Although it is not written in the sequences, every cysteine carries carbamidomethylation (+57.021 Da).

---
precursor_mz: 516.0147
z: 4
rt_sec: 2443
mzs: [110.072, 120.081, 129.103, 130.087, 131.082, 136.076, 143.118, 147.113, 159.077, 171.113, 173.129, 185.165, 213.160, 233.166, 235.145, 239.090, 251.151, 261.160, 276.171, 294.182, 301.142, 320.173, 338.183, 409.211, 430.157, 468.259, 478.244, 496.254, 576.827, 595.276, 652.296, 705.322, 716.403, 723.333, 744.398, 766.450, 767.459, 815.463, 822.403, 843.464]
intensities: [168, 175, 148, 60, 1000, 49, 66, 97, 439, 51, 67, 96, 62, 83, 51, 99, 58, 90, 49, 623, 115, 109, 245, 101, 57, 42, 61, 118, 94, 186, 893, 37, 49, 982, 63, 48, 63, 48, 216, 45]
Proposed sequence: SASLHPEKEFLVAGGEDFK, very strong, 99%
Modifications: none; Theoretical neutral mass: 2060.0215 Da; Precursor error: +4.0 ppm; Share of listed intensity explained: 89%; Bond coverage: 9 of 18; Source protein: Serine-threonine kinase receptor-associated protein (STRAP, Q9Y3F4); Residues: 228-246; Organism: Homo sapiens; Order taken from the database: S1-A2, S3-H5, P6-L11, G15-E16
Ions assigned:
131.082: a2
723.333: y7
652.296: y6
294.182: y2
159.077: b2
338.183: int. SLH
822.403: y8
595.276: y5
120.081: imm. F
110.072: imm. H
129.103: y1-H2O
496.254: b5
320.173: int. SLH-H2O
409.211: y3
147.113: y1
185.165: int. LV-CO
261.160: int. FL
233.166: int. FL-CO
143.118: int. VA-CO
744.398: int. PEKEFL
213.160: int. LV
478.244: b5-H2O
130.087: y1-NH3
251.151: int. LH
171.113: int. VA
276.171: y2-H2O
468.259: a5
705.322: y7-H2O

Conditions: The specimen is from Homo sapiens. Ion dissociation was performed by HCD.